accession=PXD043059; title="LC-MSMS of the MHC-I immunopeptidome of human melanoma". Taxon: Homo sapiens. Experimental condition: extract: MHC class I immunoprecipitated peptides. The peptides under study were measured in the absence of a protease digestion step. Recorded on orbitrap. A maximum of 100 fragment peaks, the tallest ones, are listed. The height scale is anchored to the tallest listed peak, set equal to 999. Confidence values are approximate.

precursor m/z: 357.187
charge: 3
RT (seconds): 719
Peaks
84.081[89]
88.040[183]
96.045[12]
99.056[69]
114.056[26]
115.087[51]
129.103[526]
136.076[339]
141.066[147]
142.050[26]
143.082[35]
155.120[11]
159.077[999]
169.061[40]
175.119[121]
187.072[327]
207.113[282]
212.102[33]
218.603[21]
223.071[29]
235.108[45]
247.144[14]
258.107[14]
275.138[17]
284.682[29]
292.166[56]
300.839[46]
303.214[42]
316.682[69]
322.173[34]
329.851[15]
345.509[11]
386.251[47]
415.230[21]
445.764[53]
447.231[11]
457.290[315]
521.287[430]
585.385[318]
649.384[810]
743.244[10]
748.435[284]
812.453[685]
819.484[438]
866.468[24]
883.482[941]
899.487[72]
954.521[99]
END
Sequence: DAAYKAM(ox)KR - almost certain
Mods: oxidation on M7; Chemical formula: C45H76N14O14S; Bond coverage: 7 of 8; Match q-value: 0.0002; Protein match: Unconventional myosin-Id (MYO1D, O94832); Species: Homo sapiens; Measured neutral mass: 1068.539 Da
Annotation:
imm K-NH3: 84.081
a1: 88.040
int AA-CO: 115.087
imm Y: 136.076
int AA: 143.082
a2: 159.077
b2-H2O: 169.061
y1: 175.119
b2: 187.072
int AY-CO: 207.113
int AY: 235.108
b3: 258.107
b5^2: 275.138
int YK: 292.166
y2: 303.214
y5-NH3^2: 316.682
y3-CH4SO: 386.251
y4-CH4SO: 457.290
y4: 521.287
y5-CH4SO: 585.385
y5: 649.384
y6: 812.453
y7-CH4SO: 819.484
y7: 883.482
y8: 954.521